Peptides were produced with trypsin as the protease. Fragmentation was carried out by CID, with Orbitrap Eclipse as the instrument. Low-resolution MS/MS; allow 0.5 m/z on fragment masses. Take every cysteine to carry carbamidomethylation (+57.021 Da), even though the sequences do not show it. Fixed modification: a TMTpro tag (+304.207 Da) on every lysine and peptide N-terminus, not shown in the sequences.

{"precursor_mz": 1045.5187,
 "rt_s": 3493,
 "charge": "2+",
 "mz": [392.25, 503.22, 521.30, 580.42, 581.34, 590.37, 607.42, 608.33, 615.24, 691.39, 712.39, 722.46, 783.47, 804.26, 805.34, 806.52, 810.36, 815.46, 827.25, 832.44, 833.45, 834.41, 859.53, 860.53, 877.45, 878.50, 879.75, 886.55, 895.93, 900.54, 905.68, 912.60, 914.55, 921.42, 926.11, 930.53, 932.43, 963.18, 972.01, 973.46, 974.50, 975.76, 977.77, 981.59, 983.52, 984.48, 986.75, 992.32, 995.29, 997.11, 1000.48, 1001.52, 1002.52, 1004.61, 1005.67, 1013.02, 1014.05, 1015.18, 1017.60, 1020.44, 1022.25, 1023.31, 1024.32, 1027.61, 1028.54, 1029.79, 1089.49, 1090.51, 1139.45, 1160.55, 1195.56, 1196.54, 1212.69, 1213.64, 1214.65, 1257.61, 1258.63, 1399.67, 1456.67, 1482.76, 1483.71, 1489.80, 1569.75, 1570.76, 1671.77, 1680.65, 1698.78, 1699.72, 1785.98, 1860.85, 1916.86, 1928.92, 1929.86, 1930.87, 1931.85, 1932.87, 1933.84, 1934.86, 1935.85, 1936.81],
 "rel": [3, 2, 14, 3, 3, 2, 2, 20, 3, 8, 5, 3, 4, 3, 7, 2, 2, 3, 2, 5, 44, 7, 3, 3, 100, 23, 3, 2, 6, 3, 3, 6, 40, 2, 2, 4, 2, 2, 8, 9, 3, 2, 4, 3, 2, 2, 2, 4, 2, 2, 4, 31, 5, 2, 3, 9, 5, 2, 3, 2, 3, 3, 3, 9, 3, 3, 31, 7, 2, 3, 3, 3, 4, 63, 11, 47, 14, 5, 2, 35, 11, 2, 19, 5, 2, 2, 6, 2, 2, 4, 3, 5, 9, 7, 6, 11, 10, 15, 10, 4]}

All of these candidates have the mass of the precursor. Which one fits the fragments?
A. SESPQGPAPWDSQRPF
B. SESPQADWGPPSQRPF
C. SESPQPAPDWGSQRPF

C. Matched b and y ions by option: 12 for A, 12 for B and 22 for C.

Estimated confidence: 0.99
Peak identities: 691.39 is y6; 877.45 is y7; 1089.49 is y9; 1160.55 is y10; 1257.61 is y11; 1482.76 is y13; 1569.75 is y14; 1698.78 is y15; 392.25 is b1; 521.30 is b2; 608.33 is b3; 833.45 is b5; 930.53 is b6; 1001.52 is b7; 1213.64 is b9; 1399.67 is b10; 1456.67 is b11; 1671.77 is b13; 914.55 is b14++; 503.22 is b2-H2O; 590.37 is b3-H2O; 815.46 is b5-H2O; 912.60 is b6-H2O; 983.52 is b7-H2O; 984.48 is b7-NH3; 1195.56 is b9-H2O; 580.42 is a3; 973.46 is a7; 834.41 is b5 13C; 878.50 is y7 13C; 1002.52 is b7 13C; 1090.51 is y9 13C; 1214.65 is b9 13C; 1258.63 is y11 13C; 1483.71 is y13 13C; 1570.76 is y14 13C; 1699.72 is y15 13C